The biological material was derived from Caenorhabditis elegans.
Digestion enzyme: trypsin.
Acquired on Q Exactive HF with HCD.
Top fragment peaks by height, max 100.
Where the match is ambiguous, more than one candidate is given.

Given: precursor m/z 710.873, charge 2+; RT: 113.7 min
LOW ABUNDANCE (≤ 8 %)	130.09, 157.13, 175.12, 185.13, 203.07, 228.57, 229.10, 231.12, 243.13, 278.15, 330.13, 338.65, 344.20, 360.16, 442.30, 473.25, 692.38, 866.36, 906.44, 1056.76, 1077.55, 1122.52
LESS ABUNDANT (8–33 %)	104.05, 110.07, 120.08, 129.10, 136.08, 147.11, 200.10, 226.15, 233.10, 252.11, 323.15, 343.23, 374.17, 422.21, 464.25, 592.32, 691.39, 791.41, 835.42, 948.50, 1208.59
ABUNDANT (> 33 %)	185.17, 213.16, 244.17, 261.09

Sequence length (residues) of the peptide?
12 residues in total.

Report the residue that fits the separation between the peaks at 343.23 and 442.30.
The residue matching the gap of 99.07 is valine (V), residue mass 99.07.

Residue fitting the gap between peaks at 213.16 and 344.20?
Spacing 131.04 -> methionine (M), residue mass 131.04.

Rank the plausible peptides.
IVMELYDDVVPK
Posterior probability: 99%
Close rivals: none

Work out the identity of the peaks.
185.17 = a2, 244.17 = y2, 213.16 = b2, 261.09 = internal ME, 104.05 = imm. M, 1208.59 = y10, 948.50 = y8, 835.42 = y7, 129.10 = y1-H2O, 136.08 = imm. Y, 147.11 = y1, 233.10 = internal ME-CO, 226.15 = y2-H2O, 343.23 = y3, 374.17 = internal MEL, 130.09 = y1-NH3, 1077.55 = y9, 473.25 = b4, 442.30 = y4, 231.12 = internal VM, 344.20 = b3, 360.16 = internal VME, 330.13 = internal DDV, 243.13 = internal EL